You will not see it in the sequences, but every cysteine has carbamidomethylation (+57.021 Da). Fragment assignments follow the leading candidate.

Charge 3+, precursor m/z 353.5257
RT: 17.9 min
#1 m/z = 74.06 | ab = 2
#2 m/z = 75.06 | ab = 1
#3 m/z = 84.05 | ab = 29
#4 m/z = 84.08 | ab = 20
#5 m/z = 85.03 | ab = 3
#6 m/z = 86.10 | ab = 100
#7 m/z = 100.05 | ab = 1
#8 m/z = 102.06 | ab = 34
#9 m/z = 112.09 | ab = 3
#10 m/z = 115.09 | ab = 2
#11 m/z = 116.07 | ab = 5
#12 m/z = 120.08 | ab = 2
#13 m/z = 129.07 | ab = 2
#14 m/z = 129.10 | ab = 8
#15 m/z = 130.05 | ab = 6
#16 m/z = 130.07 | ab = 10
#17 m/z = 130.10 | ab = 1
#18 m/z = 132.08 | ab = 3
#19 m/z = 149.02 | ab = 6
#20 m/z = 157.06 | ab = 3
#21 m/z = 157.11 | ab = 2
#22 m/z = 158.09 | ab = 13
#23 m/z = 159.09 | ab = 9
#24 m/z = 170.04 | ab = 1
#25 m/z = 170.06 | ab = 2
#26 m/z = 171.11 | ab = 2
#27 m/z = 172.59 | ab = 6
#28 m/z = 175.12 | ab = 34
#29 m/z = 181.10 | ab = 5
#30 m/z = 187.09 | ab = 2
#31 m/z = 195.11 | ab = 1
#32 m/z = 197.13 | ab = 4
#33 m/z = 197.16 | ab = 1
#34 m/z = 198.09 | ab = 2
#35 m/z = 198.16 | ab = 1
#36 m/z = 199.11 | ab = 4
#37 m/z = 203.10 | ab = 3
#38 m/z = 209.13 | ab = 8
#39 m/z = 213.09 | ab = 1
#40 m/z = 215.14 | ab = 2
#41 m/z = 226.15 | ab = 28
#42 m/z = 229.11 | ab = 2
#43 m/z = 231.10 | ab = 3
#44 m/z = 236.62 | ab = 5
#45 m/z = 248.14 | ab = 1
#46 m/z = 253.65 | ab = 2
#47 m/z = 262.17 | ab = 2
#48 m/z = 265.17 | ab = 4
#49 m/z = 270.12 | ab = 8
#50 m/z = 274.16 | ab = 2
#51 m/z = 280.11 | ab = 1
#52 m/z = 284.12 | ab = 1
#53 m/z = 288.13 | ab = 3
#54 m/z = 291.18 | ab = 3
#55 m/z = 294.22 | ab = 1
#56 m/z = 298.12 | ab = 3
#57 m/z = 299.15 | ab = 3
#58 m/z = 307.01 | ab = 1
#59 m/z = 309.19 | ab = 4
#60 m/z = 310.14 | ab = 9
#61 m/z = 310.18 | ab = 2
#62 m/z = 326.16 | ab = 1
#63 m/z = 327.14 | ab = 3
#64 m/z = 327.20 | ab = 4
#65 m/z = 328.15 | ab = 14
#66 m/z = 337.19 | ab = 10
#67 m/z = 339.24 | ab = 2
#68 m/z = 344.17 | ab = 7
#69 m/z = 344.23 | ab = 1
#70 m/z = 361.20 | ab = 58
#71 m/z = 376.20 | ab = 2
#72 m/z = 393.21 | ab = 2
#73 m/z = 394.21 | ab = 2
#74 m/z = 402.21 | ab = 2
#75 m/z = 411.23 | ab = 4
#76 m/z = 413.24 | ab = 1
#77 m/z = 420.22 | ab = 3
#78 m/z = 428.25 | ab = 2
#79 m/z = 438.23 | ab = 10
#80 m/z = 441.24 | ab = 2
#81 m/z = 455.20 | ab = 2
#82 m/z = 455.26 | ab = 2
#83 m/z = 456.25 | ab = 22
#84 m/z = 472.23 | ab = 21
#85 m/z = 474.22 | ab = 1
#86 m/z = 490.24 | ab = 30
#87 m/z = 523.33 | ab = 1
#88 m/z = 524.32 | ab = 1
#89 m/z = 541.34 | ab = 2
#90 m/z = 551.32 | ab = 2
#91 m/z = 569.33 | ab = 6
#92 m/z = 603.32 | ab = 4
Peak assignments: Imm-T (74.06), Imm-E-H2O (84.05), Imm-K-NH3 (84.08), Imm-L/I (86.10), Imm-E (102.06), Imm-R-NH3 (112.09), y1-H2O+ (157.11), y1-NH3+ (158.09), Imm-W (159.09), int PT-CO (171.11), y2-NH3++ (172.59), y1+ (175.12), int PT-H2O (181.10), a2+ (198.16), int PT (199.11), int TE-CO (203.10), b2-NH3+ (209.13), int TE-H2O (213.09), b2+ (226.15), int TE (231.10), y3-H2O++ (236.62), b3-H2O+ (309.19), int PTE-H2O (310.14), b3-NH3+ (310.18), b3+ (327.20), int PTE (328.15), y2-NH3+ (344.17), y2+ (361.20), a4+ (428.25), b4-H2O+ (438.23), int PTEI (441.24), b4+ (456.25), y3-H2O+ (472.23), y3+ (490.24), a5+ (541.34), b5-H2O+ (551.32), b5+ (569.33), y4+ (603.32)
Proposed peptide: KPTEIEWR
Chance of being right: 0.99
Matched intensity: 78%
Organism: Homo sapiens
Precursor neutral mass: 1057.555 Da
Order not shown by the fragments: K1-P2

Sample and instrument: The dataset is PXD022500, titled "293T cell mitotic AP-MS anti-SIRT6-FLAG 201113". The sample was obtained from Homo sapiens. Conditions of this sample: strain: HEK293T; material: cells; treatment: paclitaxel (mitotic arrest); time: mitosis; medium: DMEM with 10% fetal bovine serum; extract: anti-FLAG immunoprecipitation, in-gel digest. Cleaved with trypsin. For these measurements the instrument was Q Exactive HF and fragmentation was done by HCD.